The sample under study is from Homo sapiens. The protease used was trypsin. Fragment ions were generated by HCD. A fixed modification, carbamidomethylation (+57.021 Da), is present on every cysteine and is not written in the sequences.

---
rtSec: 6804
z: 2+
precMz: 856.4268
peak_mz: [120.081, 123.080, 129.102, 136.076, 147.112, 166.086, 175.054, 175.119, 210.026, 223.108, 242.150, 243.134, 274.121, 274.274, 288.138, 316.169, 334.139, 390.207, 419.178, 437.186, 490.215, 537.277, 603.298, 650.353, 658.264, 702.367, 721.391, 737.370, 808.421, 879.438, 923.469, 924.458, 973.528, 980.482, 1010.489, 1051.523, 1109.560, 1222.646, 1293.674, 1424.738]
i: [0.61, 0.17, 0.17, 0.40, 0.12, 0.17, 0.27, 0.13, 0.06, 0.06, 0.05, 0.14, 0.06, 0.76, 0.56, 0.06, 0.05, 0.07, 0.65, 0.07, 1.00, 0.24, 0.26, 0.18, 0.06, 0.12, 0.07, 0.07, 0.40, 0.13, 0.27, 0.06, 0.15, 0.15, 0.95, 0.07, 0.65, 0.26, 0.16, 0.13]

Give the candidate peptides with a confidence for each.
(+43.01)-MIMALVSDSALFNTR [0.99]

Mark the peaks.
ion	m/z
y1	175.119
y3	390.207
y4	537.277
y5	650.353
y6	721.391
y7	808.421
y8	923.469
y9	1010.489
y10	1109.560
y11	1222.646
y12	1293.674
y13	1424.738
b1	175.054
b2	288.138
b3	419.178
b4	490.215
b5	603.298
b6	702.367
int. IMA	316.169
immonium F	120.081

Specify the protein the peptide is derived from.
Cytosolic phospholipase A2 (PLA2G4A, P47712), residues 468 to 482.

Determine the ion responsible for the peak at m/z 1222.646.
m/z 1222.646 represents y11, namely the last 11 residues (LVSDSALFNTR), charge 1+.

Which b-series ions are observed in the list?
b1, b2, b3, b4, b5 and b6.

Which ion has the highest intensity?
m/z 490.215 = b4; the first 4 residues (MIMA), charge 1+.